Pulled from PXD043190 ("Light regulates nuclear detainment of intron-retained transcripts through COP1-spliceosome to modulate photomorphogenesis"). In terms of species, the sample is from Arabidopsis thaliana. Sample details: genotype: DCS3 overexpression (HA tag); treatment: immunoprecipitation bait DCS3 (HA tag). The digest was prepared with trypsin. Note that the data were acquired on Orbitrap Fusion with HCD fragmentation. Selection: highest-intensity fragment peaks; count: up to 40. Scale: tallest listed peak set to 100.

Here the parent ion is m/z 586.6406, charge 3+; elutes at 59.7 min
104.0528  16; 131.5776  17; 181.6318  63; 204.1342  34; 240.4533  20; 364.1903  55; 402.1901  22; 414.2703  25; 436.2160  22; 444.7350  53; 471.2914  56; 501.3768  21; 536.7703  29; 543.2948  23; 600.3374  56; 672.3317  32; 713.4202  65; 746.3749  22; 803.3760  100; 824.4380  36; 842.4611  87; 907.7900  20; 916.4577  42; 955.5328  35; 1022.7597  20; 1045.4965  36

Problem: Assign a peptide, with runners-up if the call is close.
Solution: RKEEEMIELEGPLGK, 99%

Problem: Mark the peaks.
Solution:
immonium M	104.0528
y2	204.1342
b6++	402.1901
y4	414.2703
y5	471.2914
b4	543.2948
y6	600.3374
b5	672.3317
y7	713.4202
b6	803.3760
y8-H2O	824.4380
y8	842.4611
b7	916.4577
y9	955.5328
b8	1045.4965

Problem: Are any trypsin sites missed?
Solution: 2, after R1 and K2.

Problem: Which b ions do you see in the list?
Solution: b4, b5, b6, b7 and b8.

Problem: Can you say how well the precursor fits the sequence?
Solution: The error is -1.7 ppm relative to the theoretical m/z of 586.6416.